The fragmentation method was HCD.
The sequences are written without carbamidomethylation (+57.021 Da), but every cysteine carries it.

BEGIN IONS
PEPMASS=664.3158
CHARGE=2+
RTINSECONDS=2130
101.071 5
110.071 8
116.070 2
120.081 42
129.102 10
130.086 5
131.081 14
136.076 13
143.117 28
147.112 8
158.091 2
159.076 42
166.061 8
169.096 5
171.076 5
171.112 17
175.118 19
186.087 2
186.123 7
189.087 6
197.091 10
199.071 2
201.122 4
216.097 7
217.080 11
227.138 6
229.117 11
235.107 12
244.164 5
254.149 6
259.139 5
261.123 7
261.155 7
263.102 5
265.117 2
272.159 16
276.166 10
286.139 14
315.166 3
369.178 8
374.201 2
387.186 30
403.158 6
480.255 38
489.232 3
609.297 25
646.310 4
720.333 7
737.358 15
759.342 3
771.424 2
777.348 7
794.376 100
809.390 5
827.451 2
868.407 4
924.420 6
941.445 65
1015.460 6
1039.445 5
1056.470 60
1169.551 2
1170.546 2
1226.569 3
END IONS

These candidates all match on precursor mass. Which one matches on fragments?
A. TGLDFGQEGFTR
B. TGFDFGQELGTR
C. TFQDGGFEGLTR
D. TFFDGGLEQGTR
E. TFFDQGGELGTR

Candidate A. b and y ions matched in the spectrum: 14 for A, 5 for B, 3 for C, 3 for D and 3 for E.

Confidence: 0.99
Peak identities:
- 175.118: y1
- 276.166: y2
- 480.255: y4
- 609.297: y5
- 737.358: y6
- 369.178: y6++
- 794.376: y7
- 941.445: y8
- 1056.470: y9
- 1169.551: y10
- 1226.569: y11
- 159.076: b2
- 272.159: b3
- 387.186: b4
- 158.091: y1-NH3
- 259.139: y2-NH3
- 720.333: y6-NH3
- 777.348: y7-NH3
- 924.420: y8-NH3
- 1039.445: y9-NH3
- 254.149: b3-H2O
- 131.081: a2
- 244.164: a3
- 143.117: internal-GL-CO
- 171.112: internal-GL
- 186.087: internal-GQ
- 201.122: internal-LD-CO
- 229.117: internal-LD
- 235.107: internal-DF-CO
- 263.102: internal-DF
- 286.139: internal-GLD
- 101.071: Q immonium
- 120.081: F immonium
- 1170.546: y10 M+1